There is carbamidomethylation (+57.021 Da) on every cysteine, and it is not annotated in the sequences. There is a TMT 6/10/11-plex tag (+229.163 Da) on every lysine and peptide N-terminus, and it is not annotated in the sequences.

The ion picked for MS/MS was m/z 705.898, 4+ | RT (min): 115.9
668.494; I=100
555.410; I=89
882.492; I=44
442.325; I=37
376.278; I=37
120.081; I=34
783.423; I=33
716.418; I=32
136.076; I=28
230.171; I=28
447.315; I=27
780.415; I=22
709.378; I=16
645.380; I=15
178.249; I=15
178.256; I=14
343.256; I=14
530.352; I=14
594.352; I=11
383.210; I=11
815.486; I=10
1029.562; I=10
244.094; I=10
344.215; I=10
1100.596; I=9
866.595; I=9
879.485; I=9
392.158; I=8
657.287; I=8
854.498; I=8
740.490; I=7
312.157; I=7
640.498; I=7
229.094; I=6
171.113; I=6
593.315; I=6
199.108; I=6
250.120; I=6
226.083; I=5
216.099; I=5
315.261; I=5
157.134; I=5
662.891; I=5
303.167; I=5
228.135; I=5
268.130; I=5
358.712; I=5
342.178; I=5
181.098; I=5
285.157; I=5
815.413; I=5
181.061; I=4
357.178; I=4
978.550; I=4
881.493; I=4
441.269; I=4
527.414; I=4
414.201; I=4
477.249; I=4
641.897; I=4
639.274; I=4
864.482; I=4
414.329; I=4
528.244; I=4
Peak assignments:
Imm-Y	136.076
int(VA)	171.113
int(PT-H2O)	181.098
int(PT)	199.108
int(SQ)	216.099
int(NE-H2O)	226.083
int(LN)	228.135
int(NN)	229.094
tag ion	230.171
int(NE)	244.094
a1	315.261
int(LNN)	342.178
b1	343.256
int(NEI)	357.178
y1	376.278
int(NNY)	392.158
int(PTSQ)	414.201
a2	414.329
b2	442.325
y2	447.315
a3	527.414
int(PTSQN)	528.244
y3-CH4SO	530.352
b3	555.410
y3	594.352
a4	640.498
y4-CH4SO	645.380
int(PTSQNE)	657.287
b4	668.494
y4	709.378
y5-CH4SO	716.418
y5	780.415
y6-CH4SO	815.486
b6	866.595
y6	879.485
y7-CH4SO	978.550
Suggested sequence: LVLIPTSQNEILNNYVADM(+15.99)AK
Confidence: secure
Competing matches: none in contention
Modifications: oxidation on M19 | Elemental formula: C120[13C]8H212N28[15N]2O38S | Calculated mass: 2819.5509 Da | Share of listed intensity explained: 69% | Bonds covered: 11 of 20 | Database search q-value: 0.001 | From protein: Putative ATPase (Dhaf_0125, B8FZB1) | Organism: Desulfitobacterium hafniense | Residues whose order the peaks leave open: P5-T6, S7-Y15

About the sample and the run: Origin (species): Desulfitobacterium hafniense DCB-2. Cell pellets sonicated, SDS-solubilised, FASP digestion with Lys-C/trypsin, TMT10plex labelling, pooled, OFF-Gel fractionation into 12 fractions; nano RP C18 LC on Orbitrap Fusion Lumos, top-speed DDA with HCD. The sample: strain: DCB-2; material: cells; extract: OFF-Gel peptide fraction; fraction: 02. Cleaved with trypsin. The fragmentation method was HCD, and the measurements were made on Orbitrap Fusion Lumos.